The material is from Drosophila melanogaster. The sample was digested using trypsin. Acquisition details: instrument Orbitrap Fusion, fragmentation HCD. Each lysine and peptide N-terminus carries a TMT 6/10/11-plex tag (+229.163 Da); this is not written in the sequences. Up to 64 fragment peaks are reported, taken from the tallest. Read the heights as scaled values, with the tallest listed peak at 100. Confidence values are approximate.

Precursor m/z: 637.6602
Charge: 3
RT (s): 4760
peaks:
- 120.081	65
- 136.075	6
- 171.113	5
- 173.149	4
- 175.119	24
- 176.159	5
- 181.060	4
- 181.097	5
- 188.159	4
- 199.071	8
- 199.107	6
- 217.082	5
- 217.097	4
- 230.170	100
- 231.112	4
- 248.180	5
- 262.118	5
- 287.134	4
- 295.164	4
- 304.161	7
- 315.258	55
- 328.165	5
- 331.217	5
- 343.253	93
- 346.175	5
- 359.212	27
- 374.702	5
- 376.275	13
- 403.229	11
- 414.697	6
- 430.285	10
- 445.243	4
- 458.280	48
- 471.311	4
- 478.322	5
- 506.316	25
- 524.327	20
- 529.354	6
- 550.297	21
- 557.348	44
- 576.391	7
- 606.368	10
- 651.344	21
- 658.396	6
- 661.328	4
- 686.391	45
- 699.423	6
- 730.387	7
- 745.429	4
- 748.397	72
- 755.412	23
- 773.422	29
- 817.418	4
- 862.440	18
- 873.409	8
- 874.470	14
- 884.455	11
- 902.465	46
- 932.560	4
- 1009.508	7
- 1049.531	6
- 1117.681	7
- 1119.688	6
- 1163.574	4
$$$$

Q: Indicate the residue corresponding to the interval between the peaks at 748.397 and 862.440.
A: Gap: 114.043 | Match: asparagine (N) | Residue mass: 114.043

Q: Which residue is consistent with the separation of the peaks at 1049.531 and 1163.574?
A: The distance between the peaks is 114.043, which fits the residue mass of asparagine (N), 114.043.

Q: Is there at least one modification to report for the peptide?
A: No modifications to list.

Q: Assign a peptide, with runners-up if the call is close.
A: EVVESEFNPTFVER (confident)

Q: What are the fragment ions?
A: 230.170 is cleaved tag, 748.397 is y6, 120.081 is F immonium, 458.280 is b2, 902.465 is b6, 686.391 is b4, 557.348 is b3, 773.422 is b5, 359.212 is b1, 175.119 is y1, 755.412 is b5-H2O, 550.297 is y4, 651.344 is y5, 862.440 is y7, 874.470 is a6, 884.455 is b6-H2O, 403.229 is y3, 430.285 is a2, 199.071 is internal-ES-H2O, 730.387 is y6-H2O, 1009.508 is y8, 304.161 is y2, 658.396 is a4, 529.354 is a3, 1049.531 is b7, 199.107 is internal-PT, 328.165 is internal-PTF-H2O, 346.175 is internal-PTF, 262.118 is internal-FN, 331.217 is a1, 374.702 is y6²⁺, 181.097 is internal-PT-H2O, 171.113 is internal-PT-CO, 217.082 is internal-ES, 287.134 is y2-NH3, 745.429 is a5, 1163.574 is b8, 445.243 is internal-PTFV

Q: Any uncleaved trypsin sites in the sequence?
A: Zero missed sites.

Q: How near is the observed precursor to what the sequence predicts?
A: m/z calculated: 637.6614. Resulting error: -1.9 ppm.

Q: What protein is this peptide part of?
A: Multifunctional methyltransferase subunit TRM112-like protein (Trmt112, Q9VP65), residues 31 to 44.

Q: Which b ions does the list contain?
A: b1, b2, b3, b4, b5, b6, b7 and b8.